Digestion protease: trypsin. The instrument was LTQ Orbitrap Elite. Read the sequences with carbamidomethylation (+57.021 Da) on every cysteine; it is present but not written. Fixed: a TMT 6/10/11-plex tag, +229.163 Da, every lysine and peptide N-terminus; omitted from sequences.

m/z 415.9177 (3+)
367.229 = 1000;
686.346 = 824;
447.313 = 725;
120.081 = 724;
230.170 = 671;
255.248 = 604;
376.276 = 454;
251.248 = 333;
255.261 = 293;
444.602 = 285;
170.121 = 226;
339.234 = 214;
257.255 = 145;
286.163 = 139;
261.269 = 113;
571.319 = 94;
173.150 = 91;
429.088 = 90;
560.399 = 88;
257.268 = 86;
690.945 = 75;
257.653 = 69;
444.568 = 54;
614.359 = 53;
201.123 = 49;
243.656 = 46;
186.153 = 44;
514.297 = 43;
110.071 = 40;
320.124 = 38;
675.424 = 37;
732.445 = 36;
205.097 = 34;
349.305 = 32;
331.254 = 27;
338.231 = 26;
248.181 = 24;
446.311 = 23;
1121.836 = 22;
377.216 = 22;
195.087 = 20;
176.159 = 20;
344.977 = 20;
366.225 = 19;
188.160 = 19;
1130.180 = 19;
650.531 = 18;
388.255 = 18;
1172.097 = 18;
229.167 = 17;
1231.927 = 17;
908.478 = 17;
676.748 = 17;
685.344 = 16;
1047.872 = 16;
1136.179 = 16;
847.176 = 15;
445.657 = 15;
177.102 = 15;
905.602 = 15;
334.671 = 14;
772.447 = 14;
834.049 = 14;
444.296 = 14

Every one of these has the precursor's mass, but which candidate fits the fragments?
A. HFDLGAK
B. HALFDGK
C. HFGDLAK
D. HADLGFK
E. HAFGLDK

(C)

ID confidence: very high
Peak annotations:
| m/z | ion |
|---|---|
| 110.071 | Imm-H |
| 120.081 | Imm-F |
| 177.102 | int. FG-CO |
| 205.097 | int. FG |
| 230.170 | whole tag |
| 257.653 | b2++ |
| 286.163 | b3++ |
| 320.124 | int. FGD |
| 334.671 | b4-H2O++ |
| 339.234 | a1+ |
| 367.229 | b1+ |
| 376.276 | y1+ |
| 447.313 | y2+ |
| 514.297 | b2+ |
| 560.399 | y3+ |
| 571.319 | b3+ |
| 675.424 | y4+ |
| 686.346 | b4+ |
| 732.445 | y5+ |